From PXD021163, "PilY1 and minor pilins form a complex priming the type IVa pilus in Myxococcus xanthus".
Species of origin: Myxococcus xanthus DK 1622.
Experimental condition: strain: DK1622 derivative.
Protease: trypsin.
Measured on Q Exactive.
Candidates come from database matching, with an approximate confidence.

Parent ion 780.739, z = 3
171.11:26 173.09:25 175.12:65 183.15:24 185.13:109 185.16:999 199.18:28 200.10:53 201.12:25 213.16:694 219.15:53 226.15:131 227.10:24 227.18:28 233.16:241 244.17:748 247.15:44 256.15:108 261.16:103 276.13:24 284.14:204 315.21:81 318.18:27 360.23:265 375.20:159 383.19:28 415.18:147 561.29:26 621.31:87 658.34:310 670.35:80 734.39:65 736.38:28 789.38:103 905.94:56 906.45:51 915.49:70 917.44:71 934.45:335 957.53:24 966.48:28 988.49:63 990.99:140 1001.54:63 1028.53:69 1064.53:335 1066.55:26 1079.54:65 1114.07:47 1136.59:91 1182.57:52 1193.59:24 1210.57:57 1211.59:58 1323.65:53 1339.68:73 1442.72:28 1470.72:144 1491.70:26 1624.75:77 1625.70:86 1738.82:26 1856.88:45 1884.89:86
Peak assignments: 244.17 y2 +PK, 375.20 y3 +M, 561.29 y4 +W, 658.34 y5 +P, 789.38 y6 +M, 917.44 y7 +Q, 988.49 y8 +A, 1491.70 y13, 905.94 y15(2+) +YR, 934.45 y16(2+) +G, 990.99 y17(2+) +L, 1064.53 y18(2+) +F, 1114.07 y19(2+) +V, 213.16 b2 +LV, 360.23 b3 +F, 226.15 y2-H2O, 185.16 a2, 171.11 internal-LG, 173.09 internal-TA, 200.10 internal-AQ, 219.15 internal-VF-CO, 233.16 internal-FL-CO, 247.15 internal-VF, 256.15 internal-PW-CO, 261.16 internal-FL, 284.14 internal-PW, 318.18 internal-FLG, 415.18 internal-MPW
Peptide call: LVFLGYRPFGTTAQMPWMPK (prob. 99%)
Chemical formula: C112H166N26O25S2; Matched intensity: 74%; Backbone bonds with an ion: 13 of 19; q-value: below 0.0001; Protein match: Glutamate--cysteine ligase (MXAN_5806, Q1D080); Protein's organism: Myxococcus xanthus; Neutral mass: 2339.195 Da; Stretches of unproven order: Y6-R7, P8-T12, P19-K20